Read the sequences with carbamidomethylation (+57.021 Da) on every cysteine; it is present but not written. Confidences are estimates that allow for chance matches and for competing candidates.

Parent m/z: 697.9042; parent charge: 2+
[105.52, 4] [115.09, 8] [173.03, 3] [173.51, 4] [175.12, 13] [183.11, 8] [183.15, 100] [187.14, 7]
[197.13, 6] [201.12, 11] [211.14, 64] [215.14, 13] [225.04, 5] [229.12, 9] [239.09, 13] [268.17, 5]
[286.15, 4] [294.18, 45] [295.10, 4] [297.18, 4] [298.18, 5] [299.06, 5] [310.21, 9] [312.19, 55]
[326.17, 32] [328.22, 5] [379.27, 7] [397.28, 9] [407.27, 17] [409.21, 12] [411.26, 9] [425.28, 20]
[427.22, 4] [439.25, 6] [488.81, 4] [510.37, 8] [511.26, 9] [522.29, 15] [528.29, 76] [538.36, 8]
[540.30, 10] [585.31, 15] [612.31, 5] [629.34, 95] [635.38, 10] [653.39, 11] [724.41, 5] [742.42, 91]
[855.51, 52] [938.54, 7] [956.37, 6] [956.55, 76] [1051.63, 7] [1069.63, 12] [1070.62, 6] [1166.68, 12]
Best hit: LDPLTLLTPQQR
Probability correct: 99%
PTMs: none
Theoretical neutral mass: 1393.7929 Da
Intensity explained: 86%
Cleavages seen: 8 of 11
Protein match: Small ribosomal subunit protein uS3 C-terminal domain-containing protein (CHLRE_11g467702v5, A0A2K3D7R0)
Protein's organism: Chlamydomonas reinhardtii
Precursor neutral mass: 1393.794 Da
Stretches of unproven order: L1-D2, P9-Q11
Fragment ions:
* 175.12 = y1
* 528.29 = y4
* 629.34 = y5
* 742.42 = y6
* 855.51 = y7
* 956.55 = y8
* 1069.63 = y9
* 1166.68 = y10
* 229.12 = b2
* 326.17 = b3
* 439.25 = b4
* 540.30 = b5
* 653.39 = b6
* 286.15 = y2-NH3
* 511.26 = y4-NH3
* 612.31 = y5-NH3
* 724.41 = y6-H2O
* 938.54 = y8-H2O
* 1051.63 = y9-H2O
* 522.29 = b5-H2O
* 635.38 = b6-H2O
* 201.12 = a2
* 298.18 = a3
* 411.26 = a4
* 183.15 = internal-PL-CO
* 187.14 = internal-LT-CO
* 197.13 = internal-LT-H2O
* 211.14 = internal-PL
* 215.14 = internal-LT
* 294.18 = internal-PLT-H2O
* 310.21 = internal-LTL-H2O
* 312.19 = internal-PLT
* 328.22 = internal-LTL
* 425.28 = internal-PLTL
* 538.36 = internal-PLTLL

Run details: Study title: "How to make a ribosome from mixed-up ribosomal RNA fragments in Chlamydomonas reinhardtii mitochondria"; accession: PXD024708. Species of origin: Chlamydomonas reinhardtii. Protein digestion was performed with trypsin. Recorded on Q Exactive.